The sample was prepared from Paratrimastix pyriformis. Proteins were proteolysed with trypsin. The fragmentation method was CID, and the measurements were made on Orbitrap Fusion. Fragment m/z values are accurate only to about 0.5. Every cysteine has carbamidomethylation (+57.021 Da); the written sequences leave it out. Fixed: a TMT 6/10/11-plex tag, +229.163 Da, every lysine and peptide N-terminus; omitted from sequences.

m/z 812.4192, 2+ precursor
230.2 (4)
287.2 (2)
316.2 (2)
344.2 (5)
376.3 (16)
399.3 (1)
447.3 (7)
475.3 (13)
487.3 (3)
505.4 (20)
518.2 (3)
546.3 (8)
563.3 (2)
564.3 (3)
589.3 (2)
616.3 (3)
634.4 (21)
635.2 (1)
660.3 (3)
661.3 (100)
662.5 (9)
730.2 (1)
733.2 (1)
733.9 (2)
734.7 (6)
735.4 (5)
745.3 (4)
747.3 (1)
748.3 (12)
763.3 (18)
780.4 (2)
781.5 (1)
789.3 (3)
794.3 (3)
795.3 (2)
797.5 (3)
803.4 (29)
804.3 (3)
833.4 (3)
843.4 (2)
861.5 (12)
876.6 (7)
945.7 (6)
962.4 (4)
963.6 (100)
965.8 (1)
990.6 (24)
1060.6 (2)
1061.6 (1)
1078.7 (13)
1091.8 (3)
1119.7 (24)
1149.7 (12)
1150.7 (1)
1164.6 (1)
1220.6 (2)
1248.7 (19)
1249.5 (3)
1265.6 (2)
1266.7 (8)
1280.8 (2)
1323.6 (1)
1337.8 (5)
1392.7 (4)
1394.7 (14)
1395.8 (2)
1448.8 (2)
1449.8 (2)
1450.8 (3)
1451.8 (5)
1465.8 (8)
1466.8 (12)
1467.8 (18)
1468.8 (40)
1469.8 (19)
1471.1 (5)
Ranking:
1. GGMAN(+0.98)SIEEEK (confidence 99%)
Mods: deamidation on N5
Molecular formula: C62[13C]8H116N14[15N]2O25S
Cleavages seen: 10 of 10
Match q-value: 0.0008
Observed mass: 1622.824 Da
Order not fixed by the main ion series: none
Ion assignments:
287.2 → b1
316.2 → a2
344.2 → b2
376.3 → y1
447.3 → a3
475.3 → b3
487.3 → y2-H2O
505.4 → y2
518.2 → a4
546.3 → b4
616.3 → y3-H2O
634.4 → y3
635.2 → y3 isotope
661.3 → b5
662.5 → b5 isotope
745.3 → y4-H2O
748.3 → b6
763.3 → y4
803.4 → parent-H2O++
833.4 → a7
843.4 → b7-H2O
861.5 → b7
876.6 → y5
963.6 → y6
990.6 → b8
1060.6 → y7-H2O
1078.7 → y7
1119.7 → b9
1149.7 → y8
1150.7 → y8 isotope
1220.6 → a10
1248.7 → b10
1249.5 → b10 isotope
1280.8 → y9
1337.8 → y10